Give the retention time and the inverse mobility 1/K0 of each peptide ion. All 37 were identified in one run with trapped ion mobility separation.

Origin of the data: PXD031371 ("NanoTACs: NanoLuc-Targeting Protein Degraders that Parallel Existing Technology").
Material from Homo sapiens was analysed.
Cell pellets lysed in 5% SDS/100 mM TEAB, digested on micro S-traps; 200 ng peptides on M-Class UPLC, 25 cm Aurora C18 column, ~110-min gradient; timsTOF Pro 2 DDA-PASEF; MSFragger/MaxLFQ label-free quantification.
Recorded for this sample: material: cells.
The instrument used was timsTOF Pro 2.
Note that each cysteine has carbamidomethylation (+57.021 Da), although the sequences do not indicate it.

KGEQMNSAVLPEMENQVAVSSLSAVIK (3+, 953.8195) RT 100.0 min; 1/K0 = 1.028
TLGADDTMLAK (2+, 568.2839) RT 55.2 min; 1/K0 = 0.884
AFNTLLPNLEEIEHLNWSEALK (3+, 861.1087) RT 111.7 min; 1/K0 = 0.946
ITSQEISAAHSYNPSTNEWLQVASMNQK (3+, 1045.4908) RT 88.3 min; 1/K0 = 1.057
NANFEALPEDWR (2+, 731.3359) RT 83.9 min; 1/K0 = 0.953
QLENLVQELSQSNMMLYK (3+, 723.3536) RT 107.1 min; 1/K0 = 0.929
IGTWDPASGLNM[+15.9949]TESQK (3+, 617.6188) RT 47.9 min; 1/K0 = 0.835
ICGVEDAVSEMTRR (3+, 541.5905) RT 70.6 min; 1/K0 = 0.828
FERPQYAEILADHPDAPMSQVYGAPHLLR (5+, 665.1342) RT 92.3 min; 1/K0 = 0.977
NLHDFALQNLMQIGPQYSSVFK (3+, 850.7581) RT 107.3 min; 1/K0 = 0.962
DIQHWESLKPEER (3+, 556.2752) RT 57.6 min; 1/K0 = 0.837
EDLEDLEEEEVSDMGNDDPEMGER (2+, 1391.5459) RT 97.2 min; 1/K0 = 1.315
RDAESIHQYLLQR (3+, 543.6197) RT 52.4 min; 1/K0 = 0.858
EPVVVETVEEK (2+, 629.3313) RT 55.5 min; 1/K0 = 0.913
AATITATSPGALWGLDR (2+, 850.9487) RT 91.4 min; 1/K0 = 1.072
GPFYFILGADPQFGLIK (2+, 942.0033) RT 112.8 min; 1/K0 = 1.128
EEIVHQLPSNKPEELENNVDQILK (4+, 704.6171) RT 87.0 min; 1/K0 = 0.920
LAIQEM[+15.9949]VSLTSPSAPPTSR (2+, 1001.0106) RT 99.1 min; 1/K0 = 1.148
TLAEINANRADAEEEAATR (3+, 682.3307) RT 55.0 min; 1/K0 = 0.846
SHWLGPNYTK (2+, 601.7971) RT 44.5 min; 1/K0 = 0.876
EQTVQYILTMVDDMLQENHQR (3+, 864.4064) RT 115.7 min; 1/K0 = 1.044
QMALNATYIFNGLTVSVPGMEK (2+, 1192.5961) RT 109.3 min; 1/K0 = 1.255
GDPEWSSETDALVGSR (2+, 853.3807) RT 77.0 min; 1/K0 = 1.037
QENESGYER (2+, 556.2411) RT 11.7 min; 1/K0 = 0.837
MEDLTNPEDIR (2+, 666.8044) RT 63.5 min; 1/K0 = 0.951
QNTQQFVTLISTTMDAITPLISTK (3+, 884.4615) RT 118.3 min; 1/K0 = 1.084
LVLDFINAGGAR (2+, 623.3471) RT 90.2 min; 1/K0 = 0.907
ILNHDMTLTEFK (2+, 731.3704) RT 68.7 min; 1/K0 = 1.008
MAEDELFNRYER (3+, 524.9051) RT 64.5 min; 1/K0 = 0.779
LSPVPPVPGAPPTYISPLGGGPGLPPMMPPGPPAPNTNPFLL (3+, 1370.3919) RT 118.6 min; 1/K0 = 1.180
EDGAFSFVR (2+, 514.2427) RT 68.2 min; 1/K0 = 0.829
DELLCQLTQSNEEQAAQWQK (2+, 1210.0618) RT 91.4 min; 1/K0 = 1.256
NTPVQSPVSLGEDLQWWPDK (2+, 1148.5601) RT 104.0 min; 1/K0 = 1.208
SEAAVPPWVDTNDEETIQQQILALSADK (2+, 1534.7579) RT 109.6 min; 1/K0 = 1.441
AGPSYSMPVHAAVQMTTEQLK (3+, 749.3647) RT 84.4 min; 1/K0 = 0.986
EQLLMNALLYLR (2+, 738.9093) RT 108.3 min; 1/K0 = 1.008
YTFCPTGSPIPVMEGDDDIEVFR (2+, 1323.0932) RT 105.7 min; 1/K0 = 1.307